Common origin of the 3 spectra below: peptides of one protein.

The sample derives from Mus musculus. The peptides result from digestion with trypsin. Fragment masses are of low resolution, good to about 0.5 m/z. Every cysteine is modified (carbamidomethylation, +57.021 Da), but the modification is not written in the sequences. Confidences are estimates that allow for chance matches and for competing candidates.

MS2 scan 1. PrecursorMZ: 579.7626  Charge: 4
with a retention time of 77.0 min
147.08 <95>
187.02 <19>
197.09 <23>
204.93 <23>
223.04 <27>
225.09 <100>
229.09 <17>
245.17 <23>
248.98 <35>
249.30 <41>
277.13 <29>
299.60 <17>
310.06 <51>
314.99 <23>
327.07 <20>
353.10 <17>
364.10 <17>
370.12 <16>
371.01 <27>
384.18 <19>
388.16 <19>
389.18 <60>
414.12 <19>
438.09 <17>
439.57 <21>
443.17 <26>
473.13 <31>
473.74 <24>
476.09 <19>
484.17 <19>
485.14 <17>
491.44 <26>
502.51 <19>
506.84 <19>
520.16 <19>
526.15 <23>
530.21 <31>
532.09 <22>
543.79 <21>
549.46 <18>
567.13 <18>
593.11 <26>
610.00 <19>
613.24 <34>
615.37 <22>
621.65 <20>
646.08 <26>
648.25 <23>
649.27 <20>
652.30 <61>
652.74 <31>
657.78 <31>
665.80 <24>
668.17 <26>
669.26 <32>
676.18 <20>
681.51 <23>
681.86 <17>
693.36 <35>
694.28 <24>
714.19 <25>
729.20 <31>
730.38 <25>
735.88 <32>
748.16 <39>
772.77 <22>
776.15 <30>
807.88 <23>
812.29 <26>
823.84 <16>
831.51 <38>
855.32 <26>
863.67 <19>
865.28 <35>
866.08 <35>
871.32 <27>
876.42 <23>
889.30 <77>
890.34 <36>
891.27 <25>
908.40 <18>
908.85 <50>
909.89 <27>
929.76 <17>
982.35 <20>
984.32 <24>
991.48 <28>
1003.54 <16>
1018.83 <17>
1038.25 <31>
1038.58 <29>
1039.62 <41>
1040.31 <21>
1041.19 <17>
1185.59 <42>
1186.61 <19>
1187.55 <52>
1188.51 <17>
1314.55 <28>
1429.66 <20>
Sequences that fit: {"IYSHSGEDIEFGCKYGYYK": "99%"}
Identified fragments: y1+ 147.08, a2+ 249.30, b2+ 277.13, y2+ 310.06, b3+ 364.10, y3+ 473.13, y7++ 491.44, y4+ 530.21, y9++ 593.11, y10++ 657.78, b12++ 668.17, y5+ 693.36, y11++ 714.19, b13++ 748.16, b14++ 812.29, y14++ 865.28, b8-H2O+ 871.32, b8+ 889.30, b8+ 13C 890.34, y15++ 908.85, y8+ 1038.25, y9+ 1185.59, y9+ 13C 1186.61, y10+ 1314.55

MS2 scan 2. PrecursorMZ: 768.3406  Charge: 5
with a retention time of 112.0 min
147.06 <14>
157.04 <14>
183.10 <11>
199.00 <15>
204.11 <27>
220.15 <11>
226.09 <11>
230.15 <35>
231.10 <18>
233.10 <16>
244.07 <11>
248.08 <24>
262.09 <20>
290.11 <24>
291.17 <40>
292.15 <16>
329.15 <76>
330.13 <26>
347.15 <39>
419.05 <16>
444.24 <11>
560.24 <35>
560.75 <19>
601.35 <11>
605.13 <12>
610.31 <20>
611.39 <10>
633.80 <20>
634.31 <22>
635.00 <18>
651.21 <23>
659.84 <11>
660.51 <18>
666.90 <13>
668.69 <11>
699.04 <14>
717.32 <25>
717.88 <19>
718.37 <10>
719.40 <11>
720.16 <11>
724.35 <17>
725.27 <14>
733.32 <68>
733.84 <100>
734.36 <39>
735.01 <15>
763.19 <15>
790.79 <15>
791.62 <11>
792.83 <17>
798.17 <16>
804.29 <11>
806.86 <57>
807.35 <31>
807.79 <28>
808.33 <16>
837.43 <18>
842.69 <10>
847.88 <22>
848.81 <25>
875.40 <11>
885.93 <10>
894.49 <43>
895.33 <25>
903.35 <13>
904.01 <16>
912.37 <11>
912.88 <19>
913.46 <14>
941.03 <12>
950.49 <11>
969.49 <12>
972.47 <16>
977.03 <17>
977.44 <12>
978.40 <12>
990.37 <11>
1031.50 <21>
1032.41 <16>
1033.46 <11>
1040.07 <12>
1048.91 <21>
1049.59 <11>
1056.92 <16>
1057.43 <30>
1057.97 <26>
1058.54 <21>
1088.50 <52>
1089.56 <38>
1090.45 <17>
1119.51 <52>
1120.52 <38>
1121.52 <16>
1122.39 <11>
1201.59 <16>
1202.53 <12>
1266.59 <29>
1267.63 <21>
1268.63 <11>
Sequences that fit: {"CSVPPYHHGDSVEFICEENFTMIGHGSVSCISGK": "99%"}
Identified fragments: y1+ 147.06, y2+ 204.11, b2-H2O+ 230.15, b2+ 248.08, y3+ 291.17, b3-H2O+ 329.15, b3+ 347.15, b4+ 444.24, y12++ 601.35, y6-NH3+ 634.31, y6+ 651.21, b13++ or y7-NH3+ 733.32, b14++ 806.86, y8+ 837.43, y9+ 894.49, y9+ 13C 895.33, y17++ 912.37, y18++ 977.03, b8+ 978.40, y10+ 1031.50, y10+ 13C 1032.41, y19++ 1057.43, y11+ 1088.50, y11+ 13C 1089.56, y12+ 1201.59, y12+ 13C 1202.53

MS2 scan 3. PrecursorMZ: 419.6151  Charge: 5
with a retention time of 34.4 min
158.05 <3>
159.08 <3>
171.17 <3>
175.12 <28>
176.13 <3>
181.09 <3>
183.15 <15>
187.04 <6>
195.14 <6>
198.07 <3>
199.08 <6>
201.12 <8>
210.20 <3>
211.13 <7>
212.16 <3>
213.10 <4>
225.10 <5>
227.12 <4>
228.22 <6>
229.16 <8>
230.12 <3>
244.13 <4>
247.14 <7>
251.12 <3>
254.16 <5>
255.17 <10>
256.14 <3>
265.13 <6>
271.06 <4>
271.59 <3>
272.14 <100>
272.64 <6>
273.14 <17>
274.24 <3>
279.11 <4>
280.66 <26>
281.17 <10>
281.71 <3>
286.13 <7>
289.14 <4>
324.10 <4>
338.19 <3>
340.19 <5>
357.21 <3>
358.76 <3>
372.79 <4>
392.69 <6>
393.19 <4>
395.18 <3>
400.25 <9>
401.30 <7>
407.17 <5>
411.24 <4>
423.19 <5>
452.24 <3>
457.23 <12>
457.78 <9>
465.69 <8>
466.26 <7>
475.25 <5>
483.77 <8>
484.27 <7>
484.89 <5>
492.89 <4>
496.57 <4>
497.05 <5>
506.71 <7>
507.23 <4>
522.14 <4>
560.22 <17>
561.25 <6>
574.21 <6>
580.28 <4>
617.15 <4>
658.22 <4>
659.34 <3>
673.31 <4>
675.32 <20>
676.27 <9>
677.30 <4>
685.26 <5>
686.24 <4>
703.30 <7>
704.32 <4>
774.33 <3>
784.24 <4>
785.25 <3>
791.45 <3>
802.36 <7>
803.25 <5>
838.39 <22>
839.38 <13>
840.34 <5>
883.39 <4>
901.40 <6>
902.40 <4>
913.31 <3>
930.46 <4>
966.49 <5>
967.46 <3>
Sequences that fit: {"KVEYSHGEVVKYDCKPR": "99%"}
Identified fragments: y1+ 175.12, y3++ 201.12, b2-H2O+ 210.20, b2+ 228.22, y2-NH3+ 255.17, y2+ 272.14, y4++ 280.66, b3+ 357.21, y3+ 400.25, b8++ 465.69, y7++ 483.77, y4+ 560.22, y4+ 13C 561.25, y5+ 675.32, y5+ 13C 676.27, y6+ 838.39, y6+ 13C 839.38, b8+ 930.46, y7+ 966.49, y7+ 13C 967.46

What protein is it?
Complement factor H (Cfh, P06909).

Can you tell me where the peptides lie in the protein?
KVEYSHGEVVKYDCKPR (645-661), CSVPPYHHGDSVEFICEENFTMIGHGSVSCISGK (703-736), IYSHSGEDIEFGCKYGYYK (1194-1212).

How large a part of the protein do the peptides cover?
Covered residues: 70/1234 (6%).